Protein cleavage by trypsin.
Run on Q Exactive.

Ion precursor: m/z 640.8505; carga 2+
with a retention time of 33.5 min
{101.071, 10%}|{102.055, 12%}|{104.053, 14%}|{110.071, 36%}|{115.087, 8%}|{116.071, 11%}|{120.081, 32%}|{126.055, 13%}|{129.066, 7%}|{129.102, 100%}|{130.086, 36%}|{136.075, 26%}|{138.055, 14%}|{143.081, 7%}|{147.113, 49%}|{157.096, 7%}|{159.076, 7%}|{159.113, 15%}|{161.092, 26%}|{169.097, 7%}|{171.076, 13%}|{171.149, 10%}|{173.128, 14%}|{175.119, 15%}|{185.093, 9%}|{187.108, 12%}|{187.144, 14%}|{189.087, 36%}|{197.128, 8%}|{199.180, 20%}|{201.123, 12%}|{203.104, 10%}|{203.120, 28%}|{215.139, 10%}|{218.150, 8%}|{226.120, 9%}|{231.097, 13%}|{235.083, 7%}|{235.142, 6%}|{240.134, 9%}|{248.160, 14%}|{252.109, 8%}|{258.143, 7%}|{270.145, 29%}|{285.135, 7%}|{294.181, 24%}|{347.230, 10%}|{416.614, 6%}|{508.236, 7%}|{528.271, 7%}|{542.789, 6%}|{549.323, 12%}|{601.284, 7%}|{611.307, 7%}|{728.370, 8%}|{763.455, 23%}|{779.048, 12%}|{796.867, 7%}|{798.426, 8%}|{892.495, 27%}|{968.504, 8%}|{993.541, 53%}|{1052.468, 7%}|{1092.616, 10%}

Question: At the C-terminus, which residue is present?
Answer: K (lysine).

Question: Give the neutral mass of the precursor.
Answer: 1279.686 Da [(m/z − 1.00728) × 2].

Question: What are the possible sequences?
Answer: TSVTETITTVTK, 99%

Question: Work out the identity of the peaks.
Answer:
immonium E: 102.06
y1-H2O: 129.10
y1-NH3: 130.09
y1: 147.11
a2: 161.09
b2-H2O: 171.08
b2: 189.09
y2: 248.16
b3-H2O: 270.15
y3: 347.23
y5: 549.32
b6-H2O: 601.28
y7: 763.46
y8: 892.50
y9: 993.54
y10: 1092.62

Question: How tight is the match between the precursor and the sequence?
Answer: With a calculated m/z of 640.8508, the error comes to -0.5 ppm.

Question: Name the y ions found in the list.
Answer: y1, y2, y3, y5, y7, y8, y9 and y10.

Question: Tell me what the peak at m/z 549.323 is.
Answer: The peak at m/z 549.323 is y5: the last 5 residues (TTVTK), charge 1+.

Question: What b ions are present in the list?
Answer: b2.